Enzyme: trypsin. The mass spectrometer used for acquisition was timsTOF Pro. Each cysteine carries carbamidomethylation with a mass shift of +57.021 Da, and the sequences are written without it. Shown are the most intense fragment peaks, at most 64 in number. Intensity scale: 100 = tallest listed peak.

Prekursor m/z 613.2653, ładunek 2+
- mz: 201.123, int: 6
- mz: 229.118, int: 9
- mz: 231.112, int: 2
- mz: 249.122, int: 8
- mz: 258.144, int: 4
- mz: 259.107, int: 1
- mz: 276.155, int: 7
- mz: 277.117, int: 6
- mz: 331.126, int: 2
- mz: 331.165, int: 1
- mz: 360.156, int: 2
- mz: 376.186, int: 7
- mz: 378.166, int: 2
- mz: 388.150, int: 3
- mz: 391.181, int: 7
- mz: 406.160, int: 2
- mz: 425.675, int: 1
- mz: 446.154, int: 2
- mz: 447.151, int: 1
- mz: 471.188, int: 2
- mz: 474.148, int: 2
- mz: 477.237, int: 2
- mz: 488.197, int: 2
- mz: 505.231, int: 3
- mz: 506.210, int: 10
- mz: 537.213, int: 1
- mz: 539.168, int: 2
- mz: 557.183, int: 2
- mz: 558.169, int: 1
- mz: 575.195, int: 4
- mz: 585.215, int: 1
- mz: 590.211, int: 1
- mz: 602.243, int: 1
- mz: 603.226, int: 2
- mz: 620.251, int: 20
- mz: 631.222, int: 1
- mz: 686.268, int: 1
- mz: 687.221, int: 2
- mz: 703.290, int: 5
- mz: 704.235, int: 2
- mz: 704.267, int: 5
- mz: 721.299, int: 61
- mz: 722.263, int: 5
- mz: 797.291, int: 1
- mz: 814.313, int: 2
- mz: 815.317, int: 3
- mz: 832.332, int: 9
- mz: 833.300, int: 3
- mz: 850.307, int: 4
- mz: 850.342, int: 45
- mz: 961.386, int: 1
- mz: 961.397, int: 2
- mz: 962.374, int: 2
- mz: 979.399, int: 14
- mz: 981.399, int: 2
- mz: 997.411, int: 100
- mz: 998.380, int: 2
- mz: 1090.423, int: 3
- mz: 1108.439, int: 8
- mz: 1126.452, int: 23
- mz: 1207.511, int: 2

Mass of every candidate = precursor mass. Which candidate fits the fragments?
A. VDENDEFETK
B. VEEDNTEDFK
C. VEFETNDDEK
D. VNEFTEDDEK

VEFETNDDEK, option C. Ion types: b and y; matched: 2 for A, 3 for B, 12 for C and 4 for D.

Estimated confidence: near certain, 99%
Peak assignments:
201.123	a2
229.118	b2
249.122	int EF-28
258.144	y2-18
259.107	int EF-18
276.155	y2
277.117	int EF
331.126	int TND
360.156	int FET-18
376.186	b3
378.166	int FET
388.150	int EFE-18
391.181	y3
406.160	int EFE
425.675	y7(2+)
446.154	int TNDD
474.148	int NDDE
477.237	a4
488.197	y4-18
505.231	b4
506.210	y4
602.243	y5-18
603.226	y5-17
620.251	y5
703.290	b6-17
704.267	y6-17
721.299	y6
832.332	y7-18
850.342	y7
979.399	y8-18
997.411	y8
1108.439	y9-18
1126.452	y9